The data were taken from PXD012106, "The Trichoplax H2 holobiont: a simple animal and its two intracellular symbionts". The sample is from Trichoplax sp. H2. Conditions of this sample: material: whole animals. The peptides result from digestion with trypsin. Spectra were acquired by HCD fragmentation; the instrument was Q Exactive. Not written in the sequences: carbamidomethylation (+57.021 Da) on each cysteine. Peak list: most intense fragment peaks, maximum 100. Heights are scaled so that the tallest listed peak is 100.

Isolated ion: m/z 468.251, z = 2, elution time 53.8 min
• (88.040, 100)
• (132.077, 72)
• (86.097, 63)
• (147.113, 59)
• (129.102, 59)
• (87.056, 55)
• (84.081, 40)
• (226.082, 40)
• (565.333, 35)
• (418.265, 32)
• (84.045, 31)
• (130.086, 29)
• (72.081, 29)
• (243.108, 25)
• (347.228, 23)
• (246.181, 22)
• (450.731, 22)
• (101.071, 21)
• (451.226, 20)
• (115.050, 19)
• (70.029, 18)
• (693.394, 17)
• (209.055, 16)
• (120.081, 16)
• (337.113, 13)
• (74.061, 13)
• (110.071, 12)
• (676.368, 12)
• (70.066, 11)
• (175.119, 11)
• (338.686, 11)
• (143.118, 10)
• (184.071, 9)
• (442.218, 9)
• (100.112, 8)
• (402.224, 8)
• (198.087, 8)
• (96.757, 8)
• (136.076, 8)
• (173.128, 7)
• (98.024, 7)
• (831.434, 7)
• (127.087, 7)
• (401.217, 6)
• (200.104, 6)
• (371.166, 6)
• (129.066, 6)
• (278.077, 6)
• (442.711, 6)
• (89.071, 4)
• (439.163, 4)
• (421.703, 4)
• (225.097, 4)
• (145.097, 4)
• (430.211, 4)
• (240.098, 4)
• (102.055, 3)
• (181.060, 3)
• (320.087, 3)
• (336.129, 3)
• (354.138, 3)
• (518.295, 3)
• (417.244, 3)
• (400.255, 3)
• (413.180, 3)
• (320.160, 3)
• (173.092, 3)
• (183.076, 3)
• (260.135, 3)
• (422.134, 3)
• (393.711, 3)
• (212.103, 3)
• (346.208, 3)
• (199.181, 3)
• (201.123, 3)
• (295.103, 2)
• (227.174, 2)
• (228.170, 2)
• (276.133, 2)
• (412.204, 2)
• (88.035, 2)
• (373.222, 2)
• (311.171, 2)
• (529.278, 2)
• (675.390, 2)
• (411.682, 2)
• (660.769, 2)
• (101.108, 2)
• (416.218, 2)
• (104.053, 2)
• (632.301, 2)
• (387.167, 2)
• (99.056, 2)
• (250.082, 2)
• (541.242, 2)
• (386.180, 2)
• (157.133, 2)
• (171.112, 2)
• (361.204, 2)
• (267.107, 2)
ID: NQQFATVK (prob. 0.99)
PTMs: none
Matched intensity: 50%
Protein match: AB hydrolase-1 domain-containing protein (TRIADDRAFT_64295, B3S950)
Neutral mass: 934.487 Da
Assignments:
* 72.081 = Imm-V
* 74.061 = Imm-T
* 84.045 = Imm-Q-NH3
* 84.081 = Imm-K-NH3
* 87.056 = a1
* 101.071 = Imm-Q
* 101.108 = Imm-K
* 120.081 = Imm-F
* 129.102 = y1-H2O
* 130.086 = y1-NH3
* 147.113 = y1
* 201.123 = y4-NH3 2+
* 225.097 = b2-H2O
* 226.082 = b2-NH3
* 228.170 = y2-H2O
* 243.108 = b2
* 246.181 = y2
* 320.160 = FAT internal
* 338.686 = y6-NH3 2+
* 347.228 = y3
* 354.138 = b3-NH3
* 371.166 = b3
* 400.255 = y4-H2O
* 402.224 = y7-H2O 2+
* 418.265 = y4
* 565.333 = y5
* 676.368 = y6-NH3
* 693.394 = y6